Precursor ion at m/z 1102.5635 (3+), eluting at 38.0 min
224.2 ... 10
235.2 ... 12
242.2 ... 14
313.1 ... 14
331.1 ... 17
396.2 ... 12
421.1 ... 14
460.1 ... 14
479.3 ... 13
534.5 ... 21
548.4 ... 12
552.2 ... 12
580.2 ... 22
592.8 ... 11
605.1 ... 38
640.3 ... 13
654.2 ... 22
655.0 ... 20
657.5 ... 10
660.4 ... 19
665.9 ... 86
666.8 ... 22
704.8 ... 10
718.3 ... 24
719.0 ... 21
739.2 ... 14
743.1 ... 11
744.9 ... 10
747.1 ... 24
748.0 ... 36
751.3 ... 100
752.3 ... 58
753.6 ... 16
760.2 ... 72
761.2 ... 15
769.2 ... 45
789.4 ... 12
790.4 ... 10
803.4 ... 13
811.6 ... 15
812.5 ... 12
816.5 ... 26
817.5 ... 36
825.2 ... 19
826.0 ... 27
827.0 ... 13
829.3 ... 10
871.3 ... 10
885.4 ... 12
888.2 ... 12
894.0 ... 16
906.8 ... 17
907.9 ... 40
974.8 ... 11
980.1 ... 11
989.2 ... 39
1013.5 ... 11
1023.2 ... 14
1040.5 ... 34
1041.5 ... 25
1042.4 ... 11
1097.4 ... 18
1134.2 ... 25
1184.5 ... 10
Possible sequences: {"KIASFLENHPAVQTLYYPGSSNHPGHELAK": "secure, 99%"}
Mods: none | Elemental formula: C150H225N41O44 | Calculated monoisotopic mass: 3304.6629 Da | Share of listed intensity explained: 39% | Backbone bonds with an ion: 13 of 29 | From protein: Cystathionine gamma-lyase (mccB, O05394) | Residues: 258-287 | Order not shown by the fragments: K1-I2, S4-L6, N8-H9, P10-L15, P18-N22, G25-H26, L28-K30
Peak identities:
331.1  y3
460.1  y4
654.2  y6
751.3  y7
888.2  y8
665.9  y13++
829.3  y15++
242.2  b2
313.1  b3
660.4  b6
789.4  b7
1040.5  b9
906.8  b16++
224.2  b2-H2O
816.5  b15-H2O++
605.1  b16+++ or b11++
885.4  y16++ or b8-H2O
752.3  y7 M+1
1041.5  b9 M+1

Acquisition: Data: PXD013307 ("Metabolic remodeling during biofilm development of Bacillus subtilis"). Organism of origin: Bacillus subtilis subsp. subtilis NCIB 3610 = ATCC 6051 = DSM 10. Sample details: strain: NCIB 3610; material: pellicle biofilm cells; time: 28 h. Protein cleavage by trypsin. Ion dissociation was performed by HCD. Fragment tolerance: 0.5 m/z.